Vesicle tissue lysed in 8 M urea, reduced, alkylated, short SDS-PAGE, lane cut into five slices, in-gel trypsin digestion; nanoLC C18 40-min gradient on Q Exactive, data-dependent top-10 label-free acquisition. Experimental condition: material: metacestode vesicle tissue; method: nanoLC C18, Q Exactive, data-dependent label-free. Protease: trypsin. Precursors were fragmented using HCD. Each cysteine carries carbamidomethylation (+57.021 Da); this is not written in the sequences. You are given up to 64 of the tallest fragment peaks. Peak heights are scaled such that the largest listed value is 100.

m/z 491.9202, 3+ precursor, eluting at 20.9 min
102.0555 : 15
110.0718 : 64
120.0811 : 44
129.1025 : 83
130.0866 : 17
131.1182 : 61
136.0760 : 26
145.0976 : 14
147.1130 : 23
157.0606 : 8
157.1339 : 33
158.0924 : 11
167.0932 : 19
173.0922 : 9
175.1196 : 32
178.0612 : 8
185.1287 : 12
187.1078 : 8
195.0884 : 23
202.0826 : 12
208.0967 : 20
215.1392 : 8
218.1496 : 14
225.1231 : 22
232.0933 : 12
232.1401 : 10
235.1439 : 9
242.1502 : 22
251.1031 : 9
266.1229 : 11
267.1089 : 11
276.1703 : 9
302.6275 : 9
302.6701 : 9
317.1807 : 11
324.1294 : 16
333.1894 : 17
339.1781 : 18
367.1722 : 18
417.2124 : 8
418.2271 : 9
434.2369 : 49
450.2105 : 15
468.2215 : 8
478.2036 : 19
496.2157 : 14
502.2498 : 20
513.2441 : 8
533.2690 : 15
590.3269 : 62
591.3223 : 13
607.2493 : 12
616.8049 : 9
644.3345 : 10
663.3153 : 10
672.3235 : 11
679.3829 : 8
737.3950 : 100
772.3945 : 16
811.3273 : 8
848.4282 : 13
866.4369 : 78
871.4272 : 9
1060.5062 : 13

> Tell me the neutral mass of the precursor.
Multiplying (m/z − 1.00728) by 3 gives a neutral mass of 1472.739 Da.

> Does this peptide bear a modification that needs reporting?
No reportable modification.

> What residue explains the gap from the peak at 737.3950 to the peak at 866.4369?
The spacing of 129.0419 matches glutamate (E), whose residue mass is 129.0426.

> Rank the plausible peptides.
LQTAGHEFGVTTGR
How sure: firm

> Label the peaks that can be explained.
{"102.0555": "Imm-E", "110.0718": "Imm-H", "120.0811": "Imm-F", "145.0976": "internal TA-CO", "158.0924": "y1-NH3", "167.0932": "internal GH-CO", "173.0922": "internal TA", "175.1196": "y1", "195.0884": "internal GH", "225.1231": "b2-NH3", "232.1401": "y2", "242.1502": "b2", "266.1229": "internal AGH", "267.1089": "internal HE", "324.1294": "internal GHE", "333.1894": "y3", "367.1722": "internal TAGH", "417.2124": "y4-NH3", "434.2369": "y4", "502.2498": "y9 2+", "590.3269": "y6", "616.8049": "y12 2+", "672.3235": "y13-NH3 2+", "737.3950": "y7", "848.4282": "y8-H2O", "866.4369": "y8"}

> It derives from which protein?
Adenylosuccinate synthetase (EmuJ_001056900, A0A068YL28), residues 281 to 294.

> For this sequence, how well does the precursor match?
Compared with the calculated m/z (491.9197), the error amounts to +1.1 ppm.

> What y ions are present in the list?
y1, y2, y3, y4, y6, y7, y8, y9 and y12.

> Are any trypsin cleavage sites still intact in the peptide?
None present.